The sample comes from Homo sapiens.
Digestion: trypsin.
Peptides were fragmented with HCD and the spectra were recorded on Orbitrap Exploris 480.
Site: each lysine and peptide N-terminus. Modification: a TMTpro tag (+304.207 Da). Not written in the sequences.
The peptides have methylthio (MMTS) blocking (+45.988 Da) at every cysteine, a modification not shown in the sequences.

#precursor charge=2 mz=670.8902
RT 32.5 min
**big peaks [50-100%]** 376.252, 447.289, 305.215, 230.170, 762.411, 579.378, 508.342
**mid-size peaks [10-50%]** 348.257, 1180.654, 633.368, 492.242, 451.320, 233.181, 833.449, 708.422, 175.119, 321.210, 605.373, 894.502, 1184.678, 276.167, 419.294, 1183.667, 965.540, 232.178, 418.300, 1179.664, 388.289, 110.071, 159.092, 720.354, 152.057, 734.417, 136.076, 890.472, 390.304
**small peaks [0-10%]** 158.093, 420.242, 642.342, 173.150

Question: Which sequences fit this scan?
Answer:
- AAWEAGK, probability 99%

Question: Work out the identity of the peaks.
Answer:
mz,ion
159.092,immonium W
305.215,intact tag
348.257,a1
376.252,b1
419.294,a2
447.289,b2
451.320,y1
508.342,y2
579.378,y3
605.373,a3
633.368,b3
708.422,y4
734.417,a4
762.411,b4
833.449,b5
890.472,b6
894.502,y5
965.540,y6

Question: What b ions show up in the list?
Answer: b1, b2, b3, b4, b5 and b6.

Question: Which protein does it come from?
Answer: Acetyl-CoA acetyltransferase, mitochondrial (ACAT1, P24752), residues 224 to 230.

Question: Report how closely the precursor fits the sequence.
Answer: We calculate m/z 670.8945, so the error is -6.5 ppm.